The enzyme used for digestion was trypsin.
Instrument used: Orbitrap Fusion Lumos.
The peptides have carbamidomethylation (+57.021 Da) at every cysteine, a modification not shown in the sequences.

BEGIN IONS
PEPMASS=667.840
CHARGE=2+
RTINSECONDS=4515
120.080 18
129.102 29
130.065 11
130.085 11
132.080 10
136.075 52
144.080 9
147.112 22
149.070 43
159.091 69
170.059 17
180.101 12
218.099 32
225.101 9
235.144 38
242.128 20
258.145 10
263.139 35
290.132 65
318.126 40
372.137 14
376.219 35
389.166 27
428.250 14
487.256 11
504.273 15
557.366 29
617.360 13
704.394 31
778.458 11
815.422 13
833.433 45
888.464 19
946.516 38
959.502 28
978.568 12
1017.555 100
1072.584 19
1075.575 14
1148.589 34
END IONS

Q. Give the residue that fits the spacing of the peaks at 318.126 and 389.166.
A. The observed gap, 71.040, agrees with the residue mass of alanine (A), 71.037.

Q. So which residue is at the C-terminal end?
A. Lysine (K)

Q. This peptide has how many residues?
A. A total of 11 residues.

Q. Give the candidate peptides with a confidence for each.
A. WMALESLQTQK - 99%

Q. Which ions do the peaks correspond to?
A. 147.112 (y1), 376.219 (y3), 504.273 (y4), 617.360 (y5), 704.394 (y6), 833.433 (y7), 946.516 (y8), 1017.555 (y9), 1148.589 (y10), 318.126 (b2), 389.166 (b3), 129.102 (y1-H2O), 130.085 (y1-NH3), 258.145 (y2-NH3), 487.256 (y4-NH3), 815.422 (y7-H2O), 290.132 (a2), 159.091 (imm. W)
Likely interfering peptide: VYLATDDPSLLK (2+), giving 263.139 (b2), 557.366 (y5), 888.464 (y8), 959.502 (y9), 1072.584 (y10)